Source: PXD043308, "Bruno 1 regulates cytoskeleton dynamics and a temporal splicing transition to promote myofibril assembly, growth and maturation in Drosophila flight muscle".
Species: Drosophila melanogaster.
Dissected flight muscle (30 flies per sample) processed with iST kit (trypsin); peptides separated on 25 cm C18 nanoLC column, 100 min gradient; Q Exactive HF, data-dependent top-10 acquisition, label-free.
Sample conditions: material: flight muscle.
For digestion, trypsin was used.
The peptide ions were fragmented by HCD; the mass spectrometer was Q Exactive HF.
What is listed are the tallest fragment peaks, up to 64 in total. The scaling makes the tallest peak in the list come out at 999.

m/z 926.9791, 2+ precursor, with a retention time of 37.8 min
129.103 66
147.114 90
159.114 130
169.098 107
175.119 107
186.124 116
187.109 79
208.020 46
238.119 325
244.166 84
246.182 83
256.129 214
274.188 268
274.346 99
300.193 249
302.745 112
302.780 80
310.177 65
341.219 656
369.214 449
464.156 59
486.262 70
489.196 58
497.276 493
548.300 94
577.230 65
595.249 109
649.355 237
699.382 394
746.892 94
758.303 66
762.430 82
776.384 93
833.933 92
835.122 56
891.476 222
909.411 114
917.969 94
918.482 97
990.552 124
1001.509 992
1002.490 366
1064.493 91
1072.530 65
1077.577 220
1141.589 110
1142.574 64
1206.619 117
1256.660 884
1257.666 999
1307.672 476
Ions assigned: 147.114: y1; 246.182: y2; 548.300: y5; 649.355: y6; 762.430: y7; 891.476: y8; 990.552: y9; 1077.577: y10; 1206.619: y11; 1307.672: y12; 746.892: y13++; 833.933: y15++; 187.109: b2; 776.384: b7; 129.103: y1-H2O; 169.098: b2-H2O; 256.129: b3-H2O; 159.114: a2; 917.969: precursor-H2O++; 918.482: precursor-NH3++
Peptide call: SVSSK[Carbamidomethyl]TESVEITSSQVK
Est. probability: 0.90
Close rivals: none close
Modified residues: carbamidomethylation on K5 | Elemental formula: C76H133N21O32 | Calculated mass: 1851.9426 Da | Share of listed intensity explained: 27% | Backbone bonds with an ion: 12 of 16 | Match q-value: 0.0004 | Neutral mass: 1851.944 Da